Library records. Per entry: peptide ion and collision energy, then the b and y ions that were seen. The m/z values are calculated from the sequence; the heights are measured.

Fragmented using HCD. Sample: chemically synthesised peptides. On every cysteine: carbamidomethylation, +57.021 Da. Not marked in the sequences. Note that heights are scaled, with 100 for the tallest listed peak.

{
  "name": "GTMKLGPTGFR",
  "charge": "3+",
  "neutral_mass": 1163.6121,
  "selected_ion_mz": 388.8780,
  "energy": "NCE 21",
  "peakList": {"159.076": [28.44, "b2"], "175.119": [6.32, "y1"], "190.108": [1.10, "y3^2+"], "289.158": [14.39, "y5^2+"], "290.117": [0.80, "b3"], "317.669": [1.01, "y6^2+"], "322.187": [3.62, "y2"], "343.189": [2.24, "b7^2+"], "379.209": [26.66, "y3"], "418.212": [1.25, "b4"], "438.259": [35.64, "y8^2+"], "480.257": [22.62, "y4"], "503.779": [100.00, "y9^2+"], "531.296": [2.81, "b5"], "554.303": [2.42, "y10^2+"], "577.309": [8.89, "y5"], "588.317": [17.50, "b6"], "634.331": [21.03, "y6"], "747.415": [31.30, "y7"], "875.510": [1.11, "y8"]}
}

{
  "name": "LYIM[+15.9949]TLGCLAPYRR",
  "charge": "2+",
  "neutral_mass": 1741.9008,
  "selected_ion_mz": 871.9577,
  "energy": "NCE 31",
  "peakList": {"175.119": [100.00, "y1"], "277.155": [86.04, "b2"], "390.239": [17.96, "b3"], "553.300": [32.93, "y9^2+"], "591.336": [13.96, "y4"], "662.373": [14.03, "y5"], "733.884": [13.96, "y12^2+"], "992.509": [14.99, "y8"]}
}

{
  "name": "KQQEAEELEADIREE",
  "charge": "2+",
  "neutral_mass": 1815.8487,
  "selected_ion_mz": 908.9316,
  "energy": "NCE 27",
  "peakList": {"257.161": [12.52, "b2"], "385.219": [10.00, "b3"], "433.204": [11.46, "y3"], "514.262": [7.86, "b4"], "546.288": [100.00, "y4"], "585.299": [9.35, "b5"], "661.315": [10.94, "y5"], "714.342": [10.45, "b6"], "732.352": [20.45, "y6"], "770.884": [9.17, "b13^2+"], "780.855": [1.65, "y13^2+"], "835.405": [10.24, "b14^2+"], "843.384": [10.47, "b7"], "844.884": [10.66, "y14^2+"], "861.395": [22.85, "y7"], "956.468": [9.84, "b8"], "974.479": [20.98, "y8"], "1085.511": [10.72, "b9"], "1103.521": [20.79, "y9"], "1156.548": [5.31, "b10"], "1232.564": [16.15, "y10"], "1271.575": [28.30, "b11"], "1303.601": [16.91, "y11"], "1432.644": [10.14, "y12"], "1560.702": [7.36, "y13"]}
}

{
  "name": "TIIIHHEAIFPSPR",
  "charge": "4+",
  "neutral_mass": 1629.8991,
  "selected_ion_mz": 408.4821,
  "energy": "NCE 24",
  "peakList": {"175.119": [12.68, "y1"], "215.139": [23.74, "b2"], "228.632": [33.62, "y4^2+"], "272.172": [33.57, "y2"], "302.166": [3.38, "y5^2+"], "328.223": [3.54, "b3"], "359.204": [19.53, "y3"], "422.737": [9.67, "b7^2+"], "456.257": [100.00, "y4"], "458.256": [71.92, "b8^2+"], "458.748": [28.93, "y8^2+"], "514.798": [41.80, "b9^2+"], "527.277": [2.25, "y9^2+"], "588.332": [15.22, "b10^2+"], "603.325": [4.45, "y5"], "716.409": [12.54, "y6"], "787.446": [1.80, "y7"], "915.505": [19.09, "b8"], "1028.589": [6.55, "b9"]}
}

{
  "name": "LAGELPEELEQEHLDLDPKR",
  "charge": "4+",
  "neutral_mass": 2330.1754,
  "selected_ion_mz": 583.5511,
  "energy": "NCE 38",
  "peakList": {"175.119": [29.30, "y1"], "185.128": [18.76, "b2"], "200.637": [17.32, "y3^2+"], "242.150": [8.98, "b3"], "303.214": [6.88, "y2"], "371.193": [15.28, "b4"], "400.267": [100.00, "y3"], "484.277": [5.62, "b5"], "497.277": [4.29, "y8^2+"], "515.294": [4.73, "y4"], "581.329": [1.70, "b6"], "616.643": [12.59, "y15^3+"], "625.828": [3.00, "y10^2+"], "628.378": [8.55, "y5"], "690.349": [7.54, "y11^2+"], "743.405": [14.54, "y6"], "746.891": [5.84, "y12^2+"], "811.413": [10.65, "y13^2+"], "839.415": [2.09, "b8"], "856.489": [11.35, "y7"], "875.934": [6.41, "y14^2+"], "924.460": [9.92, "y15^2+"], "993.548": [10.38, "y8"], "1122.590": [3.86, "y9"], "1250.649": [1.87, "y10"], "1379.691": [1.75, "y11"]}
}

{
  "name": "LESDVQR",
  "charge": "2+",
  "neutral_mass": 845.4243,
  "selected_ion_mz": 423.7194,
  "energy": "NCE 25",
  "peakList": {"175.119": [3.26, "y1"], "243.134": [33.30, "b2"], "302.656": [0.85, "y5^2+"], "303.178": [3.37, "y2"], "330.166": [1.75, "b3"], "402.246": [9.01, "y3"], "517.273": [6.45, "y4"], "604.305": [100.00, "y5"], "733.348": [28.32, "y6"]}
}

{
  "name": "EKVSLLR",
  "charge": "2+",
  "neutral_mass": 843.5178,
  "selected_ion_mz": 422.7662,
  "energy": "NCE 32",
  "peakList": {"175.119": [15.44, "y1"], "258.145": [3.18, "b2"], "288.203": [8.81, "y2"], "357.213": [7.12, "b3"], "358.245": [7.27, "y6^2+"], "401.287": [11.35, "y3"], "488.319": [84.23, "y4"], "587.388": [100.00, "y5"], "715.482": [2.00, "y6"]}
}

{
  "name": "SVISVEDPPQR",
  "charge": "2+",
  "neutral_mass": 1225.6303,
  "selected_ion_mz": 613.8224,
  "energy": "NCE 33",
  "peakList": {"175.119": [2.46, "y1"], "187.108": [19.54, "b2"], "300.192": [4.62, "b3"], "303.178": [0.43, "y2"], "387.224": [2.34, "b4"], "400.230": [1.94, "y3"], "420.714": [0.53, "y7^2+"], "464.230": [0.30, "y8^2+"], "497.283": [100.00, "y4"], "520.772": [0.28, "y9^2+"], "612.310": [4.76, "y5"], "730.362": [0.26, "b7"], "741.353": [10.16, "y6"], "840.421": [7.11, "y7"], "927.453": [23.99, "y8"], "1040.537": [6.58, "y9"]}
}

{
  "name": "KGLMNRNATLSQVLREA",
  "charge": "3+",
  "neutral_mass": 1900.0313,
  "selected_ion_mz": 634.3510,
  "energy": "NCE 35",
  "peakList": {"186.124": [4.71, "b2"], "299.208": [3.93, "b3"], "375.199": [4.99, "y3"], "407.721": [2.84, "b7^2+"], "430.248": [1.51, "b4"], "443.240": [4.06, "b8^2+"], "488.283": [12.77, "y4"], "493.764": [8.19, "b9^2+"], "550.306": [6.99, "b10^2+"], "587.351": [15.37, "y5"], "593.822": [3.62, "b11^2+"], "657.851": [3.89, "b12^2+"], "679.381": [3.36, "y12^2+"], "707.385": [2.25, "b13^2+"], "715.410": [12.40, "y6"], "736.402": [11.04, "y13^2+"], "801.923": [19.46, "y14^2+"], "802.442": [50.59, "y7"], "814.435": [3.51, "b7"], "858.465": [21.30, "y15^2+"], "886.975": [100.00, "y16^2+"], "915.526": [13.76, "y8"], "1016.573": [6.45, "y9"], "1087.611": [2.01, "y10"], "1201.654": [2.27, "y11"]}
}

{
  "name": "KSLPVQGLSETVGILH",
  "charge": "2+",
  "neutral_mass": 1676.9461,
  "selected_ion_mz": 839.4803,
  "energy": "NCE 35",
  "peakList": {"156.077": [100.00, "y1"], "216.134": [4.07, "b2"], "269.161": [43.97, "y2"], "329.218": [13.94, "b3"], "382.245": [1.98, "y3"], "412.255": [0.92, "b8^2+"], "426.271": [0.78, "b4"], "439.266": [17.76, "y4"], "520.293": [0.63, "b10^2+"], "525.340": [4.04, "b5"], "538.335": [5.62, "y5"], "570.817": [3.26, "b11^2+"], "577.314": [1.29, "y11^2+"], "626.848": [0.55, "y12^2+"], "639.382": [6.00, "y6"], "648.862": [2.19, "b13^2+"], "653.398": [4.61, "b6"], "675.375": [6.74, "y13^2+"], "705.404": [0.74, "b14^2+"], "710.420": [1.95, "b7"], "731.917": [3.18, "y14^2+"], "768.425": [3.22, "y7"], "823.504": [3.66, "b8"], "855.457": [7.98, "y8"], "910.536": [1.33, "b9"], "1025.563": [12.41, "y10"], "1039.578": [3.02, "b10"], "1140.626": [3.31, "b11"], "1153.621": [3.61, "y11"], "1239.694": [2.15, "b12"], "1252.690": [2.13, "y12"], "1296.716": [7.79, "b13"], "1349.742": [8.79, "y13"], "1409.800": [2.93, "b14"], "1522.884": [0.83, "b15"]}
}

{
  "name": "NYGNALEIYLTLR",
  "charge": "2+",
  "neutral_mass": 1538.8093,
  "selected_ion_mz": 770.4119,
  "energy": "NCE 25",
  "peakList": {"278.114": [61.33, "b2"], "389.251": [21.15, "y3"], "520.215": [24.52, "b5"], "665.398": [31.35, "y5"], "778.482": [40.14, "y6"], "907.525": [80.08, "y7"], "1020.609": [83.01, "y8"], "1091.646": [43.07, "y9"], "1205.689": [24.22, "y10"], "1262.710": [100.00, "y11"]}
}

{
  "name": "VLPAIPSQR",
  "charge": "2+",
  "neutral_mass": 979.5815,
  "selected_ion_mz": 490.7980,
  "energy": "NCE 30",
  "peakList": {"175.119": [6.45, "y1"], "213.160": [13.06, "b2"], "244.135": [1.27, "y4^2+"], "300.677": [4.36, "y5^2+"], "310.213": [0.83, "b3"], "381.250": [2.81, "b4"], "384.722": [90.97, "y7^2+"], "390.210": [1.09, "y3"], "441.264": [4.64, "y8^2+"], "487.262": [100.00, "y4"], "600.346": [23.61, "y5"], "671.383": [19.81, "y6"], "768.436": [67.09, "y7"], "881.520": [2.54, "y8"]}
}